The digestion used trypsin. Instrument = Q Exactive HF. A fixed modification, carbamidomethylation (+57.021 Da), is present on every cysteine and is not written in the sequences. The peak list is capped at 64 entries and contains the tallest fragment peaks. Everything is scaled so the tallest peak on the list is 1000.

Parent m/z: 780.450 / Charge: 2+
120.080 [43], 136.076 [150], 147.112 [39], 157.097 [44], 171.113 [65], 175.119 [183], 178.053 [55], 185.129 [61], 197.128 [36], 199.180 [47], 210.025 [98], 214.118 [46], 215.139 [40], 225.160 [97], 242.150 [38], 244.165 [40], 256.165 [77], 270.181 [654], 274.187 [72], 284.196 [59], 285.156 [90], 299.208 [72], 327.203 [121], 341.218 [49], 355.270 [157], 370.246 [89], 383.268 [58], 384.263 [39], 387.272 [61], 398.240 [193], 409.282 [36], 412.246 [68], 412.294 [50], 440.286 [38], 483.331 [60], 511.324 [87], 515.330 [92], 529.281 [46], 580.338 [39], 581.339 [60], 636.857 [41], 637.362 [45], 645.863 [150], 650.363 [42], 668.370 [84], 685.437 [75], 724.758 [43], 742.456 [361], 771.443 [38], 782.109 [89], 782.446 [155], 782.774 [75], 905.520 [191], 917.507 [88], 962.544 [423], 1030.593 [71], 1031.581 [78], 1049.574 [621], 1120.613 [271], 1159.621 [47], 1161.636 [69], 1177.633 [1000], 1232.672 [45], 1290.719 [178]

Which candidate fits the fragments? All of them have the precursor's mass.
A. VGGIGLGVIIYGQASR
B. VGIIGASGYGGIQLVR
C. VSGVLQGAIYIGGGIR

Selected: B, VGIIGASGYGGIQLVR.

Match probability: 99%
Assignments: 175.119 [y1] | 274.187 [y2] | 387.272 [y3] | 515.330 [y4] | 685.437 [y6] | 742.456 [y7] | 905.520 [y8] | 962.544 [y9] | 1049.574 [y10] | 1120.613 [y11] | 1177.633 [y12] | 1290.719 [y13] | 645.863 [y13²⁺] | 157.097 [b2] | 270.181 [b3] | 383.268 [b4] | 440.286 [b5] | 511.324 [b6] | 370.246 [y3-NH3] | 1159.621 [y12-H2O] | 636.857 [y13-H2O²⁺] | 637.362 [b8-H2O] | 355.270 [a4] | 412.294 [a5] | 483.331 [a6] | 771.443 [precursor-H2O²⁺] | 171.113 [internal-GI] | 242.150 [internal-IQ] | 284.196 [internal-GII] | 341.218 [internal-QLV] | 136.076 [Imm-Y]